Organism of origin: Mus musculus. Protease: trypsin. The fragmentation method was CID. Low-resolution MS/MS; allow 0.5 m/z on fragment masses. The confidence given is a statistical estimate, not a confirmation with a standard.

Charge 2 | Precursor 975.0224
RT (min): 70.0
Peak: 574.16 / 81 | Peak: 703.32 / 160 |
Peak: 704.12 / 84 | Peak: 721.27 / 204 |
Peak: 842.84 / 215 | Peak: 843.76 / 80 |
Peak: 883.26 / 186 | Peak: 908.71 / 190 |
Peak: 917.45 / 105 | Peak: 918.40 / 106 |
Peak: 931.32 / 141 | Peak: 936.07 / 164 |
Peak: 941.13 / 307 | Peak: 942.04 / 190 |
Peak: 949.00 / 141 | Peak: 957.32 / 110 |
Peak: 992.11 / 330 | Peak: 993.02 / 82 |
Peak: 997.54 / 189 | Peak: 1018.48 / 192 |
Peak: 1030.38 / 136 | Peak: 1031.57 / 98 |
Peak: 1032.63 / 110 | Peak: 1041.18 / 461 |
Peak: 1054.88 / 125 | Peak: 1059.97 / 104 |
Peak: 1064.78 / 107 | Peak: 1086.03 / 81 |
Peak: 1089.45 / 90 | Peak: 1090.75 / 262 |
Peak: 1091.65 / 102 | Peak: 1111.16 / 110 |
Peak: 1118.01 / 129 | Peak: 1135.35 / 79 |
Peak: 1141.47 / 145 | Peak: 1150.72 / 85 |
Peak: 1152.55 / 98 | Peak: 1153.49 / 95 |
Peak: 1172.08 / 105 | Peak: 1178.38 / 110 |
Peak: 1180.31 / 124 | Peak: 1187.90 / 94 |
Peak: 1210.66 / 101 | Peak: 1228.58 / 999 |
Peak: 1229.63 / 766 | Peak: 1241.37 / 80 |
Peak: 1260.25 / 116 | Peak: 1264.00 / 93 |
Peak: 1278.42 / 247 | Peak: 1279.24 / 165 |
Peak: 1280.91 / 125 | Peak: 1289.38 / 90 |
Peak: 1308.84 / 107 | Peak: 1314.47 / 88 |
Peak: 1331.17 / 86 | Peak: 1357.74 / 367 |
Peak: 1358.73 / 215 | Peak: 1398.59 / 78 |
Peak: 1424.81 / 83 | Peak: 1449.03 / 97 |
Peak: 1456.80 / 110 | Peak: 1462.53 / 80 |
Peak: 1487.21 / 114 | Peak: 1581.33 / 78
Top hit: TYLDVEPITGFTLQFAK(+6.02)
Conf.: fairly high
Mods: a heavy SILAC label on K17; Elemental formula: C86[13C]6H139N19O27; Monoisotopic mass: 1948.0289 Da; Explained intensity: 36%; Observed mass: 1948.030 Da; Residues whose order the peaks leave open: T1-D4, P7-I8, F11-K17
Fragment matches: b5-H2O (574.16) | b6-H2O (703.32) | b6-H2O isotope (704.12) | b6 (721.27) | y8 (917.45) | b8 (931.32) | y9 (1018.48) | b9 (1032.63) | b10 (1089.45) | y11-H2O (1210.66) | y11 (1228.58) | y11 isotope (1229.63) | y12 (1357.74) | y12 isotope (1358.73) | y13 (1456.80)